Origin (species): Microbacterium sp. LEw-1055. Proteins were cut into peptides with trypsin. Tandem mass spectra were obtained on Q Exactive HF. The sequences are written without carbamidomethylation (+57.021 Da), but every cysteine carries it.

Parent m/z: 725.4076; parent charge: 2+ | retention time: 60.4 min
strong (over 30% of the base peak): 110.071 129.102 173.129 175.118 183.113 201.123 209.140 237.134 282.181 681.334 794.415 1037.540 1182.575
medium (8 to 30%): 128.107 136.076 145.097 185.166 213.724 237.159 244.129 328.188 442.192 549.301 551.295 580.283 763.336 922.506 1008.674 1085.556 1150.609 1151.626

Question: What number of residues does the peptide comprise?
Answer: It contains 13 residues.

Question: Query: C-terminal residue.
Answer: R, arginine.

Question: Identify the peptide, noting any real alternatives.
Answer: VTVLDKLTYAGNR, 99%

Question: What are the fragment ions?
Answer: immonium Y 136.08; a2 173.13; y1 175.12; b2-H2O 183.11; b2 201.12; DK internal 244.13; b3-H2O 282.18; VLD internal 328.19; y5 580.28; y6 681.33; y7 794.42; y8 922.51; y9 1037.54; y10 1150.61

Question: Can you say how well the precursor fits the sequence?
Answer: Error in ppm: +1.3 (calculated m/z 725.4066).

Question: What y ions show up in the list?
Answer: y1, y5, y6, y7, y8, y9 and y10.